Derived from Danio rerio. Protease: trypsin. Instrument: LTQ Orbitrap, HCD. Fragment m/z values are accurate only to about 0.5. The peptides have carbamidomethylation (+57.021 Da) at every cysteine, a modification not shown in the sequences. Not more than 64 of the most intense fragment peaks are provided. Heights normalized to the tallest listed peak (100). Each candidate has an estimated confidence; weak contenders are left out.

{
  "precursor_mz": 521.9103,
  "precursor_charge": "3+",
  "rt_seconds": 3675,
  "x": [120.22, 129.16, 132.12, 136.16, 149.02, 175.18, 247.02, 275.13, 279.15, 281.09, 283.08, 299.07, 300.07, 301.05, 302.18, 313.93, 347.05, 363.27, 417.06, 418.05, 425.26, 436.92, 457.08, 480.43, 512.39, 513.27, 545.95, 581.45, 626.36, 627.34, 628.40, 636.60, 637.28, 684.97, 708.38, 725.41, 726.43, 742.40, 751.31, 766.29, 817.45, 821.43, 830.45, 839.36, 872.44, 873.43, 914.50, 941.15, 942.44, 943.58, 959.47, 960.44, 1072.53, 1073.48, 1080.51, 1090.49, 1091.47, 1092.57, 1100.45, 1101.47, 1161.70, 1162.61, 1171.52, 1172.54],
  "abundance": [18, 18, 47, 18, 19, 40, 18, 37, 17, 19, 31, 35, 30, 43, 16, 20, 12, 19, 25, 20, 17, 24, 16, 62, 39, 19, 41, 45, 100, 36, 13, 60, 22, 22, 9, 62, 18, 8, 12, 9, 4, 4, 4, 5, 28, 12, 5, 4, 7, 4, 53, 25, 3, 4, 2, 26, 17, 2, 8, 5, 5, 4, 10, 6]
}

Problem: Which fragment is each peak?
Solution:
120.22,imm. F
175.18,y1
247.02,a2
275.13,b2
313.93,y5^2+
347.05,b6^2+
363.27,y6^2+
425.26,y3
436.92,y7^2+
457.08,b4-NH3
480.43,y8^2+
512.39,y4
545.95,y9^2+
581.45,y10^2+
626.36,y5
627.34,y5 13C
708.38,y6-NH3
725.41,y6 or y12^2+
839.36,b7
872.44,y7
873.43,y7 13C
942.44,y8-NH3
943.58,y8-NH3 13C
959.47,y8
960.44,y8 13C
1072.53,y9-H2O
1073.48,y9-NH3
1090.49,y9
1091.47,y9 13C
1161.70,y10
1162.61,y10 13C

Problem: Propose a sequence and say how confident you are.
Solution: NCQAMSFVNSHLR
ID confidence: almost certain

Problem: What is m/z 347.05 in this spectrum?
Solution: At m/z 347.05 the ion is b6^2+, which denotes the first 6 residues (NCQAMS), charge 2+.

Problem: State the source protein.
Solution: Apolipoprotein Bb, tandem duplicate 1 isoform X1 (apobb.1, A0A8M2B7H0), residues 567 to 579.

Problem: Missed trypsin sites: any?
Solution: No, none.

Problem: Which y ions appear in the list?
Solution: y1, y3, y4, y5, y6, y7, y8, y9 and y10.